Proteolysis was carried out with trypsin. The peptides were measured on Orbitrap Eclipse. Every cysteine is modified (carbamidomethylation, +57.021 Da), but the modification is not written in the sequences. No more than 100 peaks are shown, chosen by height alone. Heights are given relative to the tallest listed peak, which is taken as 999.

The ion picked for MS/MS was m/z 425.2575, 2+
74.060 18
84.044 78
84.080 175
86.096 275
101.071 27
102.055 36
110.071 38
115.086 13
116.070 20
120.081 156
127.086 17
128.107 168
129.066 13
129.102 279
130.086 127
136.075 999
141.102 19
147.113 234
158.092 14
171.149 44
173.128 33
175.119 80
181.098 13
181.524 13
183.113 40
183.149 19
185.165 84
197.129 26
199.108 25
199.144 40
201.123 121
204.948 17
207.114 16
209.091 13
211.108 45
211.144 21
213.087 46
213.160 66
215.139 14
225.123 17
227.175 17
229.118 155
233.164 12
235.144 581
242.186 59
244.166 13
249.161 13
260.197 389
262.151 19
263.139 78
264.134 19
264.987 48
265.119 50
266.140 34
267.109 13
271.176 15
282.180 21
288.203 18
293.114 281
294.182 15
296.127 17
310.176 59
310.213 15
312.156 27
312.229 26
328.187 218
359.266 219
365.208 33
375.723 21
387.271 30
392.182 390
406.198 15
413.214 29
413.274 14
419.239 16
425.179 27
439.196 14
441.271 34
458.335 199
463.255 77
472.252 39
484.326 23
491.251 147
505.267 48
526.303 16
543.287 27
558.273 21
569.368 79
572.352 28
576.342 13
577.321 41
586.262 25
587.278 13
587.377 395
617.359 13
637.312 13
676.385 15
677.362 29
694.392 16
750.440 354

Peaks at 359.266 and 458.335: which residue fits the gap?
The residue mass of valine (V) is 99.068, which matches the gap of 99.069.

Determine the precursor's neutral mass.
848.500 Da. Working: subtract the proton mass 1.00728 from the m/z, then multiply by 2.

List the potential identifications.
VYEVVLK
Confidence: secure, 99%
Close rivals: none

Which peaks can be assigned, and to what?
y1 = 147.113, y2 = 260.197, y3 = 359.266, y4 = 458.335, y5 = 587.377, y6 = 750.440, y6++ = 375.723, b2 = 263.139, b3 = 392.182, b4 = 491.251, y1-H2O = 129.102, y1-NH3 = 130.086, y2-H2O = 242.186, y5-H2O = 569.368, a2 = 235.144, a4 = 463.255, int(VV-CO) = 171.149, int(VL-CO) = 185.165, int(VV) = 199.144, int(EV-CO) = 201.123, int(EV-H2O) = 211.108, int(VL) = 213.160, int(EV) = 229.118, int(YE-CO) = 265.119, int(YE) = 293.114, int(EVV-H2O) = 310.176, int(VVL) = 312.229, int(EVV) = 328.187, int(EVVL) = 441.271, E-H2O immonium = 84.044, K-NH3 immonium = 84.080, L/I immonium = 86.096, E immonium = 102.055, Y immonium = 136.075

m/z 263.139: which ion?
What appears at m/z 263.139 is b2, namely the first 2 residues (VY), charge 1+.

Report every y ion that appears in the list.
y1, y2, y3, y4, y5 and y6.

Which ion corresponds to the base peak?
The identity of the m/z 136.075 peak is Y immonium: the immonium ion of tyrosine.

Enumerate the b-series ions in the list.
b2, b3 and b4.